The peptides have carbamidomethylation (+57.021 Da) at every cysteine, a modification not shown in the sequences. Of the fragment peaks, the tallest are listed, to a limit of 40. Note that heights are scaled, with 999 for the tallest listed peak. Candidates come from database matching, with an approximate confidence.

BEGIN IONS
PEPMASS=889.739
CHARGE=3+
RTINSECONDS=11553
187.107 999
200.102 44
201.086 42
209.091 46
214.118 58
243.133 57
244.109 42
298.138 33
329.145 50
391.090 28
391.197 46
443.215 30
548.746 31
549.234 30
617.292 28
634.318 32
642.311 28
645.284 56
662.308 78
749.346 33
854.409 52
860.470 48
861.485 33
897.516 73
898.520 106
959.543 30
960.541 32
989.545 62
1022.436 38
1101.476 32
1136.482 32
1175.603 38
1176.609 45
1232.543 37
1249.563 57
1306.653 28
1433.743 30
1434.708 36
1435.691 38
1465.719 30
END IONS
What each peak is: y2 at 187.107, b2 at 214.118, b5 at 549.234, b6 at 662.308, b7 at 749.346, b10 at 1022.436, b12 at 1136.482, b13 at 1249.563, y3-H2O at 298.138, b6-NH3 at 645.284, b13-NH3 at 1232.543, a6 at 634.318, AQ internal at 200.102, AE internal at 201.086, EL internal at 243.133, QAE internal at 329.145, AELE internal at 443.215
Best candidate: VNYN[Deamidated]GISGSEGGINTNNFAQAELEPA (confidence 85%)
Modifications: deamidation on N4; Elemental formula: C113H171N31O44; Calculated mass: 2666.2096 Da; Matched intensity: 64%; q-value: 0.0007; Order taken from the database: V1-N2, Y3-G5, G8-E10, N14-E24, P25-A26

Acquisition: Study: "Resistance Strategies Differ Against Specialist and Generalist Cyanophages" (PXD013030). The sample: organism: Synechococcus; treatment: cyanophage infection. Cleavage enzyme: trypsin. The instrument in this experiment was Q Exactive; ions were fragmented by HCD.